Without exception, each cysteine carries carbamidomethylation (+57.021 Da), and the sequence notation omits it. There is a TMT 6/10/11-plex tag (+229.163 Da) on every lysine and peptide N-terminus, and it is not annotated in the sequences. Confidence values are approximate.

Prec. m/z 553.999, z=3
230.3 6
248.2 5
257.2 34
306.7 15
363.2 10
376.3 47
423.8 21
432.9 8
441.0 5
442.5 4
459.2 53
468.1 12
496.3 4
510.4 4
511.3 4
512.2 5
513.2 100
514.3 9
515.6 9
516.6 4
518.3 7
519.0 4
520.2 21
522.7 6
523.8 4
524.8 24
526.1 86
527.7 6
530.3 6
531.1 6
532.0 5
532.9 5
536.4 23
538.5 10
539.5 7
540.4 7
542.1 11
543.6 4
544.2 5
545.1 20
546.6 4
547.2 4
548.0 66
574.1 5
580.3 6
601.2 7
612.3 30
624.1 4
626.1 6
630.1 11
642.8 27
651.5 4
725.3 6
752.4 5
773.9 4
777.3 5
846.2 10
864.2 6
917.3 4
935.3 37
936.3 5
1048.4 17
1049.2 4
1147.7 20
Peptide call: ALSEFSALVHK
Match confidence: confident
Could also be: nothing close
Modifications: only the fixed ones
Molecular formula: C71[13C]8H128N16[15N]2O20
Calculated mass: 1658.9761 Da
Share of listed intensity explained: 63%
Bonds covered: 8 of 10
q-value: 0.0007
Precursor neutral mass: 1658.975 Da
Residues whose order the peaks leave open: A1-S3
Annotated peaks: 257.2: y2^2+; 306.7: y3^2+; 363.2: y4^2+; 376.3: y1; 423.8: b6-18^2+; 442.5: y6^2+; 459.2: b7-18^2+; 468.1: b7^2+; 496.3: y2-17; 513.2: y2; 514.3: y2 M+1; 515.6: y7^2+ or b8-18^2+; 524.8: b8^2+; 548.0: p-18^3+; 580.3: y8^2+; 612.3: y3; 630.1: b4; 642.8: b10^2+; 725.3: y4; 777.3: b5; 864.2: b6; 935.3: b7; 936.3: b7 M+1; 1048.4: b8; 1147.7: b9

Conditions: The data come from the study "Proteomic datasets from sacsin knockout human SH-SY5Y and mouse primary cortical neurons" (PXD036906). Sample from Mus musculus. Digest: trypsin. The experiment used CID for fragmentation. Fragment tolerance: 0.5 m/z.